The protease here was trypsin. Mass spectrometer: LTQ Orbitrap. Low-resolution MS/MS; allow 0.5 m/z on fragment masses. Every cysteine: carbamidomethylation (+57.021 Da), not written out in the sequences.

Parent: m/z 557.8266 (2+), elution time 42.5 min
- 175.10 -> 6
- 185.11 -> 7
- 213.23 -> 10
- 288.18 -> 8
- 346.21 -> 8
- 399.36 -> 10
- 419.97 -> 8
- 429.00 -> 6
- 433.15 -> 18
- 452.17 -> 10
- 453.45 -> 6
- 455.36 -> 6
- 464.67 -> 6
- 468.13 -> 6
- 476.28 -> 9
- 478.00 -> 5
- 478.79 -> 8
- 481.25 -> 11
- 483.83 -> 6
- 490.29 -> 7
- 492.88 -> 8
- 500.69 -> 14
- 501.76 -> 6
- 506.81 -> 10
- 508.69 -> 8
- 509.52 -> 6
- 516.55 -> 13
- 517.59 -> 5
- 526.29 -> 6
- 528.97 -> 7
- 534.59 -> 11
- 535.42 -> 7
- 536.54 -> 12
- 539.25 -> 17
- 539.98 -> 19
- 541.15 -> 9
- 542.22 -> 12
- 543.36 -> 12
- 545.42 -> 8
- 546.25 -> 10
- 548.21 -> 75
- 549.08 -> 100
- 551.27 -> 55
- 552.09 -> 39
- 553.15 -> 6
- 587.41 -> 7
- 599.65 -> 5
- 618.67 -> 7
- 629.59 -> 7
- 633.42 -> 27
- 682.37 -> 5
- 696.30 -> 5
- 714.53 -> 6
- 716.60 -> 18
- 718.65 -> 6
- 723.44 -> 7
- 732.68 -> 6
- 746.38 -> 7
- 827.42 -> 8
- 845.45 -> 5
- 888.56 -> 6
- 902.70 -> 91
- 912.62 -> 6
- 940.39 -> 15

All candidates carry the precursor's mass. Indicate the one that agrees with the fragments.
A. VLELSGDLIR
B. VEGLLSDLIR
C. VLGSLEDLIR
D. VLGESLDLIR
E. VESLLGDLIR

The answer is VLGESLDLIR, option D. Match counts for b and y ions: 13 for A, 10 for B, 12 for C, 15 for D and 10 for E.

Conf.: 99%
Labelled peaks: y1+ 175.10, y2+ 288.18, y4+ 516.55, y5+ 629.59, y6+ 716.60, y8+ 902.70, y8++ 452.17, b2+ 213.23, b4+ 399.36, b6+ 599.65, b7+ 714.53, p-H2O++ 549.08, y4+ 13C 517.59